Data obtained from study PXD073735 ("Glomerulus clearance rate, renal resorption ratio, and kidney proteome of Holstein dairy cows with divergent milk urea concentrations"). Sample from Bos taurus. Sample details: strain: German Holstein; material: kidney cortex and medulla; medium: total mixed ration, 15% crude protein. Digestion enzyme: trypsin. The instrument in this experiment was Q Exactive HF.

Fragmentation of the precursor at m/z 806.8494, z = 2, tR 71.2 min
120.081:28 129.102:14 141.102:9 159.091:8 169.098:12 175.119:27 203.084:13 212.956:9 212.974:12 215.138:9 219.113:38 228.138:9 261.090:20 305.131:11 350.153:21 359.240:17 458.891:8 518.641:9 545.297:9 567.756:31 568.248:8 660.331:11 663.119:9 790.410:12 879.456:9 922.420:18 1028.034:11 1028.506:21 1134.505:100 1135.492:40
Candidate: FAMEPDDFDADALR
Confidence: 0.99
Bond coverage: 7 of 13
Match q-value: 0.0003
Protein: Protein disulfide-isomerase A4 (PDIA4, Q29RV1)
Location: 484-497
Residues the ladder does not order: F1-A2, P5-D6, D7-F8, D9-D11, A12-L13
Interpreted peaks: [(120.081, "imm F"), (175.119, "y1"), (203.084, "int(AM)"), (219.113, "b2"), (261.090, "int(ME)"), (350.153, "b3"), (359.240, "y3"), (567.756, "y10 2+"), (660.331, "y6"), (922.420, "y8"), (1134.505, "y10")]